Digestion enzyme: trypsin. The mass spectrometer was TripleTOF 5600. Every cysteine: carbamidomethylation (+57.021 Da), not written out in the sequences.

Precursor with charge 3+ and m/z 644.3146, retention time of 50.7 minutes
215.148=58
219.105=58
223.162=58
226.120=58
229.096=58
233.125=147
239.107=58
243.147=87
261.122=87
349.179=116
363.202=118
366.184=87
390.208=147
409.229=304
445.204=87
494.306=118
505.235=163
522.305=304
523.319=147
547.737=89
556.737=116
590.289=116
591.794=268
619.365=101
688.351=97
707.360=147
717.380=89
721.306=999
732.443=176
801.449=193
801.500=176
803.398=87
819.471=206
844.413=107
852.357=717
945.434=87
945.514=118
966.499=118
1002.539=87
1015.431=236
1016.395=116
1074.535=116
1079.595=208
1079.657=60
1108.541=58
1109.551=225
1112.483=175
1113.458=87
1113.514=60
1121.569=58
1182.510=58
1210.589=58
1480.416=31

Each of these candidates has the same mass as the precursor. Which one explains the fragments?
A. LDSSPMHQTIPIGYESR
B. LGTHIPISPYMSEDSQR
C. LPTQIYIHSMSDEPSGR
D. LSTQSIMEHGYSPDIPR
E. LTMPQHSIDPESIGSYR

B
b and y ions matched to peaks: 0 for A, 12 for B, 0 for C, 0 for D and 0 for E.

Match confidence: 99%
Annotated peaks:
- y3, 390.21
- y4, 505.24
- y6, 721.31
- y7, 852.36
- y8, 1015.43
- y9, 1112.48
- y9²⁺, 556.74
- b5, 522.31
- b6, 619.37
- b7, 732.44
- b8, 819.47
- b10, 1079.60
- y9-H2O²⁺, 547.74
- b8-H2O, 801.45
- int. PY, 261.12